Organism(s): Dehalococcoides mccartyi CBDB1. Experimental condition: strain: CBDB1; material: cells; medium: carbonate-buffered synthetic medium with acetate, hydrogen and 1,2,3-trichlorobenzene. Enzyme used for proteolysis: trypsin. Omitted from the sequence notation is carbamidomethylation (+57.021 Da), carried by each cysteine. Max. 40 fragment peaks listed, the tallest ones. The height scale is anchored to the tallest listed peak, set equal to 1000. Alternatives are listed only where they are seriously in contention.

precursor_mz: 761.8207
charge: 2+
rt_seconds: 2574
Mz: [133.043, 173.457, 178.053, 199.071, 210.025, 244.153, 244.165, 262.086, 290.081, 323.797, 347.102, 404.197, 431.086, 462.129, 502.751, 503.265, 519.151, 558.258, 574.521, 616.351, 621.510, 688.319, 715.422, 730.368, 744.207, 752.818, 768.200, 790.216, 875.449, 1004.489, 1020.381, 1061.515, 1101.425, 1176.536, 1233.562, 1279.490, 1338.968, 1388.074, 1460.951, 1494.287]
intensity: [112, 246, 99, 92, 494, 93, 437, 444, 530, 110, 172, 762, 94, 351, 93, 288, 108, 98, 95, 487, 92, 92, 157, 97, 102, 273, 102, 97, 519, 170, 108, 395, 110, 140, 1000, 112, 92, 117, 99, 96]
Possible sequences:
- CEGDGECVLVCPK - 99%
Modifications: only the fixed ones; Elemental formula: C60H99N17O23S3; Explained intensity: 75%; Bonds covered: 10 of 12; Protein: Iron-sulfur cluster-binding protein (cbdbA1088, A0A916NVH3); Location: 27-39; Organism: Dehalococcoides mccartyi; Measured neutral mass: 1521.627 Da; Order not fixed by the main ion series: C1-E2, P12-K13
Peak assignments: 133.04 is a1 | 244.17 is y2 | 262.09 is a2 | 290.08 is b2 | 347.10 is b3 | 404.20 is y3 | 462.13 is b4 | 502.75 is y8++ | 503.27 is y4 | 519.15 is b5 | 616.35 is y5 | 715.42 is y6 | 752.82 is precursor-H2O++ | 790.22 is b7-H2O | 875.45 is y7 | 1004.49 is y8 | 1020.38 is b9 | 1061.52 is y9 | 1101.43 is b10-H2O | 1176.54 is y10 | 1233.56 is y11 | 1279.49 is b11